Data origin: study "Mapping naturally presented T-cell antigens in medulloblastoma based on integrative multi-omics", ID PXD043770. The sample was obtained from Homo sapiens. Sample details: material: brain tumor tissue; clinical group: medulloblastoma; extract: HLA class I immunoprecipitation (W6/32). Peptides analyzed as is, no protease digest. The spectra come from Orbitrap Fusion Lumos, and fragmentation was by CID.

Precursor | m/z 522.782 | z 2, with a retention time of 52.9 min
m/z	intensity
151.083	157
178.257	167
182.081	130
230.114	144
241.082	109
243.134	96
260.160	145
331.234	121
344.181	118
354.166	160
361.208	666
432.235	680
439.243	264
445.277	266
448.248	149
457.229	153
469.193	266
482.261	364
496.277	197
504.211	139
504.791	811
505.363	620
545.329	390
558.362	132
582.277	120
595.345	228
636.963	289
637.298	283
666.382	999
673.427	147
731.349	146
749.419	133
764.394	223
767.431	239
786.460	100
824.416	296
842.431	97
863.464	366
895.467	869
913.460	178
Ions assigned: 241.08 b2-H2O, 331.23 y3, 344.18 a3, 354.17 b3-H2O, 445.28 y4, 457.23 b8(2+), 469.19 b4-H2O, 558.36 y5, 582.28 b5-H2O, 786.46 y7, 824.42 b7-H2O, 842.43 b7, 913.46 b8
Interpretation: EELDLNKAL
How sure: fairly high
Elemental formula: C45H77N11O17
Calculated monoisotopic mass: 1043.5499 Da
Explained intensity: 19%
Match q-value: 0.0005
Stretches of unproven order: L3-D4